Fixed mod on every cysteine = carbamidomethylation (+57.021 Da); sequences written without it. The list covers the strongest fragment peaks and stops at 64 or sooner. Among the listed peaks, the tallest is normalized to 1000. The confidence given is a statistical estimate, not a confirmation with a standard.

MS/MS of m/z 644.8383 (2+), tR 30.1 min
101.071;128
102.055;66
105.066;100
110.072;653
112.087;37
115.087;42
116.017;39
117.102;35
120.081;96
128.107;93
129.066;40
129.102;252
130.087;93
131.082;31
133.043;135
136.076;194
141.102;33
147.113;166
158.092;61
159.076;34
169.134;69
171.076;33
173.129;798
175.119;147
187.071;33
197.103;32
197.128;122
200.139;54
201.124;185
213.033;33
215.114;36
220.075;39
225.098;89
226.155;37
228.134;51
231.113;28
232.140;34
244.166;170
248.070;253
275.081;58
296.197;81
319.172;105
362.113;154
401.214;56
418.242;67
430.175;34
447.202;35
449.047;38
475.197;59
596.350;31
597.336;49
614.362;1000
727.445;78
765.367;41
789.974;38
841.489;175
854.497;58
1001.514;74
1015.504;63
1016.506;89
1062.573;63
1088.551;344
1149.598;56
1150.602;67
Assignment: TVSCNIPVVSGR
Posterior probability: 99%
Formula: C53H93N17O18S; Precursor mass error: +1.2 ppm; Explained intensity: 59%; Backbone bonds with an ion: 9 of 11; From protein: Fibrinogen beta chain (FGB, F6PH38); Measured neutral mass: 1287.662 Da; Specificity: one end was not made by the enzyme
Assigned peaks:
175.119  y1
232.140  y2
319.172  y3
418.242  y4
614.362  y6
727.445  y7
841.489  y8
1001.514  y9
1088.551  y10
201.124  b2
158.092  y1-17
215.114  y2-17
401.214  y4-17
596.350  y6-18
597.336  y6-17
430.175  b4-18
173.129  a2
169.134  internal PV-28
197.128  internal PV
200.139  internal NI-28
220.075  internal SC-28
228.134  internal NI
248.070  internal SC
275.081  internal CN
296.197  internal PVV
362.113  internal SCN
475.197  internal SCNI
112.087  Imm-R-17
133.043  Imm-C(cam)

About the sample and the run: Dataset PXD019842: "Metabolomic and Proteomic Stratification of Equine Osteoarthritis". The sample was sourced from Equus caballus. Protein digestion was performed with trypsin. Measurements were performed with Q Exactive as the instrument.